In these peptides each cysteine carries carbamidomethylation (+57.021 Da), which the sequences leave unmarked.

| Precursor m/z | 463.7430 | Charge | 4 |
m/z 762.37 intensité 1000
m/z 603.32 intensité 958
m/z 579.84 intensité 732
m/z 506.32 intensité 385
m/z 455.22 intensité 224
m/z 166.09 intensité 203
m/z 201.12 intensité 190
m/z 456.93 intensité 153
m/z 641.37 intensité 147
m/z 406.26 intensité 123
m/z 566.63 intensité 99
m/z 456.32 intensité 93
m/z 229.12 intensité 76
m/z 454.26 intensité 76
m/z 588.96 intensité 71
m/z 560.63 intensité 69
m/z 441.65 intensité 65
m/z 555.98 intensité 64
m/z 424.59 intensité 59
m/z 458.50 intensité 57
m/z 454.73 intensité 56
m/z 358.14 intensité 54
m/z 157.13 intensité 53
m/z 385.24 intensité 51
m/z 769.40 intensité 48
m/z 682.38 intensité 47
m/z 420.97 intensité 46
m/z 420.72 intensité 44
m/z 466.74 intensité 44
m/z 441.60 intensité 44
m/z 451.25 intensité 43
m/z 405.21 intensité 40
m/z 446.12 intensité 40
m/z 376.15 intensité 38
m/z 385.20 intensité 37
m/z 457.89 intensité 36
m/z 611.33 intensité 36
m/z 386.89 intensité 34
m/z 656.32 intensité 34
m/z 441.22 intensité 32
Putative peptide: GPTVREGEHVFGVAHIF (about even, 60%)
Measured neutral mass: 1850.943 Da
Fragment ions: 166.09 (y1), 566.63 (y15+++)

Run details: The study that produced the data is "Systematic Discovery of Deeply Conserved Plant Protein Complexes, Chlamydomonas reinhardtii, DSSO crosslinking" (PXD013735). This sample is of Chlamydomonas reinhardtii origin. Recorded for this sample: run type: fraction series; strain: UTEX 90; material: whole-cell native extract; treatment: DSSO crosslinking (0.5 mM, 1 hour); extract: size exclusion chromatography fraction of native extract; fraction: SEC fraction 14. Peptides were generated by digestion with chymotrypsin. Instrument: Orbitrap Fusion Lumos, CID.